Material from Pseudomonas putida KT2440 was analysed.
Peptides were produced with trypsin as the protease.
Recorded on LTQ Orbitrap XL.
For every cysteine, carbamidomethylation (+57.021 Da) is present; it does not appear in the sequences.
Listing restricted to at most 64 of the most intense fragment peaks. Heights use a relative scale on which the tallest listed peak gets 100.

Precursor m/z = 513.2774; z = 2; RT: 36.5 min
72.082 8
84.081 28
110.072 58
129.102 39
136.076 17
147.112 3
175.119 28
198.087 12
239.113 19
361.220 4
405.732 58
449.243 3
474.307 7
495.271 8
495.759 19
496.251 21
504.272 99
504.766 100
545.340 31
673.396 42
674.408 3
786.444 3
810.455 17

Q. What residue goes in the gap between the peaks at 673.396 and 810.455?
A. The residue matching the gap of 137.059 is histidine (H), residue mass 137.059.

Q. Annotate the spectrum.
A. 72.08 (imm. V); 110.07 (imm. H); 175.12 (y1); 198.09 (b2-H2O); 361.22 (y3); 405.73 (y7²⁺); 449.24 (y8²⁺); 474.31 (y4); 504.27 (prec-H2O²⁺); 504.77 (prec-NH3²⁺); 545.34 (y5); 673.40 (y6); 810.46 (y7)

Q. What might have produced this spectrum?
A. QSHQALSVR (confidence 99%)